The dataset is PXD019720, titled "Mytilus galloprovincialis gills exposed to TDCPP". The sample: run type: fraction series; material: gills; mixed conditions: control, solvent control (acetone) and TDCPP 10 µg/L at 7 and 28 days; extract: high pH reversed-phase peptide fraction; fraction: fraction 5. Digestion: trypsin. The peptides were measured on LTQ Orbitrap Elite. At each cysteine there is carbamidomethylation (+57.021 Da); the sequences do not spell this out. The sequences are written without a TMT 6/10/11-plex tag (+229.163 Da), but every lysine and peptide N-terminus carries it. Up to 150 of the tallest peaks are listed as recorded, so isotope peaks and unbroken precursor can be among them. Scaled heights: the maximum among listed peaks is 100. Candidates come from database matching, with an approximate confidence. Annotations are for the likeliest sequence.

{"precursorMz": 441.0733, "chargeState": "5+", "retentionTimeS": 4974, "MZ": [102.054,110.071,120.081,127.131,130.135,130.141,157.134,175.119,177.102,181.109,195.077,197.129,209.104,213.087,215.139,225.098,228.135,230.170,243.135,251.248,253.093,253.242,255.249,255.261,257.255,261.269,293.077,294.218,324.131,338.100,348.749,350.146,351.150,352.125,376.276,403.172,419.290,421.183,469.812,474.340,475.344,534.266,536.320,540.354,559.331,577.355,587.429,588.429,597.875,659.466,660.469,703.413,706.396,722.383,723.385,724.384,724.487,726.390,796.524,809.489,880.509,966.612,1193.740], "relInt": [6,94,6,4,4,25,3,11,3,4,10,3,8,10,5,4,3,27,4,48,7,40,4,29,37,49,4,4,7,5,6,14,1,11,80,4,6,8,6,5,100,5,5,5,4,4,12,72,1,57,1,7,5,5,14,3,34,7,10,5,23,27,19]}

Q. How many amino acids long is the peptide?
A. The peptide is 13 residues long.

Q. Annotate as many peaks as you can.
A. y1 +K at 376.276; y2 +V at 475.344; y3 +I at 588.429; y4 +A at 659.466; y5 +H at 796.524; b1 +K at 587.429; b1 2+ at 294.218; b2 +H at 724.487; b3 2+ +L at 419.290; b4 +E at 966.612; b5 2+ +I at 540.354; b6 +N at 1193.740; b8 2+ +PD at 703.413; int. HA-CO at 181.109; int. HA at 209.104; int. PD at 213.087; int. LE-CO at 215.139; int. DH-CO at 225.098; int. IN at 228.135; int. LE at 243.135; int. DH at 253.093; int. DHA at 324.131; int. PDH at 350.146; int. PDHA at 421.183; int. PDHAI at 534.266; imm(E) at 102.054; imm(H) at 110.071; intact tag at 230.170; reporter ion at 127.131; reporter ion at 130.135; reporter ion at 130.141; int. PDH isotope at 351.150; y4 isotope at 660.469

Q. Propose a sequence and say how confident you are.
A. KHLEINPDHAIVK
Confidence in the match: high, 99%
Next best: none in contention

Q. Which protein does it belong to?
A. Heat shock protein 90 (hsp90-2, C0Z203), residues 624 to 636; it is shared, with other genes numbering 2.

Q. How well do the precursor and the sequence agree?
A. Calculation gives m/z 441.0733, hence an error of 0.0 ppm.

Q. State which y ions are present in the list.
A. y1, y2, y3, y4 and y5.